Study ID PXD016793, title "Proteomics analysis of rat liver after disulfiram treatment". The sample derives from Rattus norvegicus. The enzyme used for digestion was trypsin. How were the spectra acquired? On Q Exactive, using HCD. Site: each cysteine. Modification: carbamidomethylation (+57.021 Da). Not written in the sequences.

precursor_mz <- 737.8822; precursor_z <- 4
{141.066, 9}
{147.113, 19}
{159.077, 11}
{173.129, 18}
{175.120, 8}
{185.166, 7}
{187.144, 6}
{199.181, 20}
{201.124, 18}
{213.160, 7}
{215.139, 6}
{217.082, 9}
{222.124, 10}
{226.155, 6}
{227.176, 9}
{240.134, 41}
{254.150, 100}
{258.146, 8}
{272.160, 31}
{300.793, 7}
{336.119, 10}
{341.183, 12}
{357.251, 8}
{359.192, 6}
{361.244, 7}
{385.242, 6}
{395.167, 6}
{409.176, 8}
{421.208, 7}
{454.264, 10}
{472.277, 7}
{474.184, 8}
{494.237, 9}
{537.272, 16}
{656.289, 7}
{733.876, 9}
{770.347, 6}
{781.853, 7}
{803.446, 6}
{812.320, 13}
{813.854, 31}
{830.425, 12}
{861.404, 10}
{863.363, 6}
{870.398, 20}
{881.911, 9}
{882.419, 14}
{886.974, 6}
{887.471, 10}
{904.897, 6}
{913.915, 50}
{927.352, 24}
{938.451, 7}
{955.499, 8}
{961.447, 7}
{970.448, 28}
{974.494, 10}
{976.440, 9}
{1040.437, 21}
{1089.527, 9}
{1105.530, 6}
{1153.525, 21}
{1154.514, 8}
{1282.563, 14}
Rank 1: EKYGDVFTVHLGPRPVVM[+15.9949]LCGTDTIK (good)
Molecular formula: C131H210N34O39S2; Calculated mass: 2947.4936 Da; Share of listed intensity explained: 14%; Backbone bonds with an ion: 7 of 25; Precursor neutral mass: 2947.500 Da
Annotation: 147.113 y1; 240.134 b2-H2O; 258.146 b2; 361.244 y3; 421.208 b3; 830.425 y15++; 886.974 y16++; 887.471 y16++ isotope; 955.499 y17++